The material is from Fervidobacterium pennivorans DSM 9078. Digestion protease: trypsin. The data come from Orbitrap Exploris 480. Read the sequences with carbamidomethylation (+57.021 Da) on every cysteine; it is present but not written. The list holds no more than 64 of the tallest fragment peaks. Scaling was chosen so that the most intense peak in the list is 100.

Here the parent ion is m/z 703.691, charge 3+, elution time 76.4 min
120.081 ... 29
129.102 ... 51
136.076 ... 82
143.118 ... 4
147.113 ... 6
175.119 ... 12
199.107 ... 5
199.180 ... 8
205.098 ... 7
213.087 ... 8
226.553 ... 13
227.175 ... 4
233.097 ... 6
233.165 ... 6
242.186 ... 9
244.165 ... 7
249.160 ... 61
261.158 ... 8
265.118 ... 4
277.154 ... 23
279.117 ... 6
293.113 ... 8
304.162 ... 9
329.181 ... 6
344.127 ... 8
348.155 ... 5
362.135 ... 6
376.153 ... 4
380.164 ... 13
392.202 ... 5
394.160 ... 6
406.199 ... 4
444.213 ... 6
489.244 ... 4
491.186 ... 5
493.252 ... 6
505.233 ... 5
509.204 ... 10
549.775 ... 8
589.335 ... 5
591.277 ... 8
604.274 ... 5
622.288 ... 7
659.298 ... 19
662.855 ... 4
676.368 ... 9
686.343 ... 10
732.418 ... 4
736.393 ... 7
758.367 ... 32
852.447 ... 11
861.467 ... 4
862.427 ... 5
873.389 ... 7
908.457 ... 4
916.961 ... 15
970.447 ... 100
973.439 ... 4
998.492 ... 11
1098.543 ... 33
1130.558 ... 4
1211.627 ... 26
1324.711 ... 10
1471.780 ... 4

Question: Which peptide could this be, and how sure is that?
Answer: {"IYETMFIIKPDVPEEER": "99%"}

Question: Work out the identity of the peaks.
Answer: 120.081 Imm-F | 136.076 Imm-Y | 175.119 y1 | 199.180 internal II-CO | 213.087 internal PD | 227.175 internal II | 233.097 internal TM | 233.165 internal FI-CO | 242.186 internal IK | 249.160 a2 | 261.158 internal FI | 265.118 internal YE-CO | 277.154 b2 | 279.117 internal MF | 293.113 internal YE | 304.162 y2 | 376.153 internal YET-H2O | 380.164 internal TMF | 392.202 internal MFI | 394.160 internal YET | 406.199 b3 | 493.252 internal TMFI | 509.204 internal ETMF | 549.775 y9^2+ | 659.298 y5 | 662.855 y11^2+ | 736.393 y12^2+ | 758.367 y6 | 873.389 y7 | 916.961 y15^2+ | 970.447 y8 | 998.492 y16^2+ | 1098.543 y9 | 1211.627 y10 | 1324.711 y11 | 1471.780 y12

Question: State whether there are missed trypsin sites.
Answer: No.

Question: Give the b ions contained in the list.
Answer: b2 and b3.

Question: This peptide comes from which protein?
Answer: Small ribosomal subunit protein bS6 (rpsF, H9UA36), residues 3 to 19.